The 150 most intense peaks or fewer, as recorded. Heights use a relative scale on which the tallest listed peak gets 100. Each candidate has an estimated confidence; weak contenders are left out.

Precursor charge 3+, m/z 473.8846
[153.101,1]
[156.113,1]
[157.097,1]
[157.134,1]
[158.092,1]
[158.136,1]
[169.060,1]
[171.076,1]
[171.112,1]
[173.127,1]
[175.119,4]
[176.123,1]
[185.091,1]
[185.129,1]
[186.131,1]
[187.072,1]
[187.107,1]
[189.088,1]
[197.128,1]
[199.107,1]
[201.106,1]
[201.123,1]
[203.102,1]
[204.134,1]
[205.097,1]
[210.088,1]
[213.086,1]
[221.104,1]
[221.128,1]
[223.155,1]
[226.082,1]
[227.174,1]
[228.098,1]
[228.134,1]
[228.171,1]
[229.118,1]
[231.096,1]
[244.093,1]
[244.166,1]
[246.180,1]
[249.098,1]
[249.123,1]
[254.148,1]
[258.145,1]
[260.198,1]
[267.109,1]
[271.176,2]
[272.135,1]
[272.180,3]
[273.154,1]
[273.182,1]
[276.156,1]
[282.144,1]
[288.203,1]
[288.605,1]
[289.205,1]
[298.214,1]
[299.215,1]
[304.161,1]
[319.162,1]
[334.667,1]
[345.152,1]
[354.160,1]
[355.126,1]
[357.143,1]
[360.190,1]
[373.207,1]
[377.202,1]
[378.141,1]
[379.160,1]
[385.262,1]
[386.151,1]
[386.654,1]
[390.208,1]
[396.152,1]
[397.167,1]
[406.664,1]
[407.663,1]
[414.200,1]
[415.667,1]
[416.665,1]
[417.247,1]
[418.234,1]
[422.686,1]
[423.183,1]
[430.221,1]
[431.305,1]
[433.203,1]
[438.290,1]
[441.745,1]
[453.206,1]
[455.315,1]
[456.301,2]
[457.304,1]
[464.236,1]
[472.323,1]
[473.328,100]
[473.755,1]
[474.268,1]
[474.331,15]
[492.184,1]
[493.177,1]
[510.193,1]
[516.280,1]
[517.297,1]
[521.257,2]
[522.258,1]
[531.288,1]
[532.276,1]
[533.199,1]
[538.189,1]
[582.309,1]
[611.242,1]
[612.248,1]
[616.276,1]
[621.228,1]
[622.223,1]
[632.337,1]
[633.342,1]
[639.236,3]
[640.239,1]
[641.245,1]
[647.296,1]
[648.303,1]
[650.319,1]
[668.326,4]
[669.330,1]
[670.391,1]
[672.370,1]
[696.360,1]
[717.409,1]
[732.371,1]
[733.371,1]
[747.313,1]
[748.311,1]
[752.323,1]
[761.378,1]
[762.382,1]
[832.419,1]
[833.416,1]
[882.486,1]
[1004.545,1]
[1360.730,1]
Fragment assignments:
mz,ion
249.098,b2-H2O
258.145,y2-H2O
267.109,b2
276.156,y2
334.667,y6++
377.202,y3
378.141,b3-H2O
396.152,b3
464.236,y4
492.184,b4-H2O
510.193,b4
521.257,y5
522.258,y5 iso1
611.242,a5
612.248,a5 iso1
621.228,b5-H2O
639.236,b5
640.239,b5 iso1
641.245,b5 iso2
650.319,y6-H2O
668.326,y6
669.330,y6 iso1
752.323,b6
Peptide candidates: {"EHENEIFGSTEK": 0.99}
Formula: C60H90N16O24
Theoretical neutral mass: 1418.6314 Da
Precursor error: +0.4 ppm
Explained intensity: 11%
Bond coverage: 9 of 11
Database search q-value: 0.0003
Protein match: CRISPR type III-associated protein domain-containing protein (aq_382, O66703)
Species: Aquifex aeolicus
Order not fixed by the main ion series: E1-H2, E11-K12

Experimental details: Sample organism: Aquifex aeolicus. Recorded for this sample: strain: VF5; material: cells; medium: SME mineral medium with thiosulfate under H2/CO2; time: late exponential phase; extract: total protein extract (5% SDS), S-Trap digestion. Cleavage enzyme: trypsin. Instrument = Q Exactive; fragmentation = HCD.